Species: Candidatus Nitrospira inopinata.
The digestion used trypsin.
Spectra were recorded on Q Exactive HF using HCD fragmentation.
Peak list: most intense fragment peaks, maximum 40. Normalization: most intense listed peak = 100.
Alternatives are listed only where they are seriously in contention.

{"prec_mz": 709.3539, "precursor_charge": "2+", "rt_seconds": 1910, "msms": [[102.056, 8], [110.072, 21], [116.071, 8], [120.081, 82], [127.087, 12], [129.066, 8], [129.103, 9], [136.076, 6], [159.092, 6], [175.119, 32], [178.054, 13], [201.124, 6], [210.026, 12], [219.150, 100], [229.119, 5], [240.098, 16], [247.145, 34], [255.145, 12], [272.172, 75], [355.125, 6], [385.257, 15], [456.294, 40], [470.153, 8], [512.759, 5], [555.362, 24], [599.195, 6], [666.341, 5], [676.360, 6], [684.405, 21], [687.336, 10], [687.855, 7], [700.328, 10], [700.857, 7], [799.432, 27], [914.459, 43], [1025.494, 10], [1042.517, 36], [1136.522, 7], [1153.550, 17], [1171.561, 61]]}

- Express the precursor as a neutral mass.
  1416.693 Da, the result of (m/z minus 1.00728) times 2.

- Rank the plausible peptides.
  FVEQDDEVAIPR
Chance of being right: 99%
Alternatives: none

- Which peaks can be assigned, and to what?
  y1: 175.119
y2: 272.172
y3: 385.257
y4: 456.294
y5: 555.362
y6: 684.405
y7: 799.432
y8: 914.459
y9: 1042.517
y10: 1171.561
b2: 247.145
y2-NH3: 255.145
y9-NH3: 1025.494
y9-H2O(2+): 512.759
y10-H2O: 1153.550
a2: 219.150
internal VE-CO: 201.124
internal VE: 229.119
imm E: 102.056
imm F: 120.081